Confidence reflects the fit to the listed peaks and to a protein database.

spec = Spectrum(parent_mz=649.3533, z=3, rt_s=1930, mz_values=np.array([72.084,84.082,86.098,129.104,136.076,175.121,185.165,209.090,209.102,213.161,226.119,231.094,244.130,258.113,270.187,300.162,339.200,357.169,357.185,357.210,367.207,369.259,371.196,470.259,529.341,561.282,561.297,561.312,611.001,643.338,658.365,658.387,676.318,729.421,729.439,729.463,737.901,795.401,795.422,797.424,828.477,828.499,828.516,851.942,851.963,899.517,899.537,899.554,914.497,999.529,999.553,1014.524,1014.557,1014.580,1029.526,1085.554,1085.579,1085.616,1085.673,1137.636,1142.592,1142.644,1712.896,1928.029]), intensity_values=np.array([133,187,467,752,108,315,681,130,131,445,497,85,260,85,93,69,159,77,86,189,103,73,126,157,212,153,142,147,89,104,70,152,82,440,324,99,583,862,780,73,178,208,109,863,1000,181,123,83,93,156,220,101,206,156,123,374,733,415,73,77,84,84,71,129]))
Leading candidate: DKLDGYVRPLLDVSAER
Est. probability: 0.90
Modifications: none
Molecular formula: C85H140N24O28
Theoretical neutral mass: 1945.0269 Da
Intensity explained: 34%
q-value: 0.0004
Measured neutral mass: 1945.038 Da
Fragment annotation: 84.082 (immonium K-NH3) | 86.098 (immonium L/I) | 136.076 (immonium Y) | 175.121 (y1) | 226.119 (b2-H2O) | 244.130 (b2) | 339.200 (b3-H2O) | 357.185 (y3-H2O) | 357.210 (b3) | 561.297 (y5) | 643.338 (precursor-H2O+++) | 676.318 (y6) | 737.901 (y13++) | 795.422 (y14++) | 851.963 (y15++) | 999.553 (y9) | 1137.636 (y10-H2O)
Likely interfering peptide: VIADAVAEGLIAR (2+), giving 213.161 (b2) | 470.259 (b5) | 658.387 (y6) | 828.499 (y8) | 899.537 (y9) | 1014.557 (y10)

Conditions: The sample under study is from Streptomyces globisporus. Mycelium sonicated in ammonium bicarbonate, TCA/acetone precipitation, DTT reduction, iodoacetamide alkylation, trypsin/LysC digestion; microflow C18 LC (90 min gradient) on a TripleTOF 5600, positive ESI, data-dependent acquisition. Conditions of this sample: material: mycelium; setting: rhizosphere isolate of wild medicinal plants; medium: ISP-4 broth; time: 3 days growth; extract: intracellular proteins, tryptic digest. The digesting enzyme was trypsin. Mass spectrometer used: TripleTOF 5600.